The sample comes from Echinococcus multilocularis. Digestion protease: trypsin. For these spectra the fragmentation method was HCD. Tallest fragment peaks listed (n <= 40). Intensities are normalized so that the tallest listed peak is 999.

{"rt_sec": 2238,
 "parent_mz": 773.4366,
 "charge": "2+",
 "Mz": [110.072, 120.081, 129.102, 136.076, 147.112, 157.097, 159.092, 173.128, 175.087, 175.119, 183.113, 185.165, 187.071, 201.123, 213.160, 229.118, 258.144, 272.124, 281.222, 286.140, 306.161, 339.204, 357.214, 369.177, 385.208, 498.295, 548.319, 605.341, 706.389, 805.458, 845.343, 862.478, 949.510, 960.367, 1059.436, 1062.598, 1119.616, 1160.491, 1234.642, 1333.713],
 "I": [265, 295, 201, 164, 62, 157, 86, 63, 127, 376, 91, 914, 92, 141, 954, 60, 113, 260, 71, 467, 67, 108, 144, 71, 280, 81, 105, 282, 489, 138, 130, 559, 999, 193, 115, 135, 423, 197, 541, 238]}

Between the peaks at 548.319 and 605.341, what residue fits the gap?
The distance between the peaks is 57.022, which fits the residue mass of glycine (G), 57.021.

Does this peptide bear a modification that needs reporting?
No, nothing to report.

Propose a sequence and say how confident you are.
VLVDGLSGVTGPYIR - very high, 99%

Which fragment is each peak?
y9 949.510; b2 213.160; a2 185.165; y8 862.478; y12 1234.642; y6 706.389; internal-DGL 286.140; y11 1119.616; y1 175.119; y5 605.341; internal-LVDG 385.208; internal-VDG 272.124; y13 1333.713; internal-GV-CO 129.102; imm(Y) 136.076; internal-GV 157.097; internal-LSGV 357.214; internal-LS 201.123; y7 805.458; y10 1062.598; internal-GLS 258.144; y4 548.319; internal-LS-H2O 183.113; internal-LS-CO 173.128

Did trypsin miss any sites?
The peptide contains none.

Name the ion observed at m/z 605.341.
The ion y5 gives the peak at m/z 605.341; it corresponds to the last 5 residues (GPYIR), charge 1+.